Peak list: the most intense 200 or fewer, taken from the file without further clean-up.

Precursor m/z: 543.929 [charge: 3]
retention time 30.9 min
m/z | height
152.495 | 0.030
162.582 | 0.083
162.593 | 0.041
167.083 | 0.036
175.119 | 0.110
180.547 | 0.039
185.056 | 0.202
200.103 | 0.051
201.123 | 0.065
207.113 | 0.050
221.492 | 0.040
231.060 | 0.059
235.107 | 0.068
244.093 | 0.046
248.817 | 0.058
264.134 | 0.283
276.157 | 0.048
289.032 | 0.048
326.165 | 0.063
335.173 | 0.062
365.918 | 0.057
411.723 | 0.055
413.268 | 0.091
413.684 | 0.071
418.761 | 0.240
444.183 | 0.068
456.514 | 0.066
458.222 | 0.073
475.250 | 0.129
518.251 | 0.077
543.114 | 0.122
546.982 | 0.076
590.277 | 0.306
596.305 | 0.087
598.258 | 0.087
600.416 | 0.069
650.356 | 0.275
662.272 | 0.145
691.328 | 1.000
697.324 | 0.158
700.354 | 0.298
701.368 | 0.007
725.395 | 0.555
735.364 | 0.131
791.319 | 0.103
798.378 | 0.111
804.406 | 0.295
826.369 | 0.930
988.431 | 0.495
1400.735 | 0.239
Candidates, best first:
1) DDGRPGVEITDQAEK: firm, 99%
Chemical formula: C66H108N20O28; Share of listed intensity explained: 47%; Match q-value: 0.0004; Source protein: Dihydropyrimidinase-related protein 1 (crmp1, A0A6P6JJL6)
Ion assignments:
m/z 276.157: y2
m/z 475.250: y4
m/z 590.277: y5
m/z 691.328: y6
m/z 804.406: y7
m/z 700.354: y13^2
m/z 231.060: b2
m/z 444.183: b4
m/z 598.258: b6
m/z 697.324: b7
m/z 826.369: b8
m/z 413.684: b8^2
m/z 458.222: y4-NH3
m/z 798.378: a8
m/z 200.103: QA internal
m/z 244.093: DQ internal

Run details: Taxon: Carassius carassius. The sample: material: brain; extract: phosphopeptides (TiO2 enrichment). Digest: trypsin. MS/MS acquired on Q Exactive.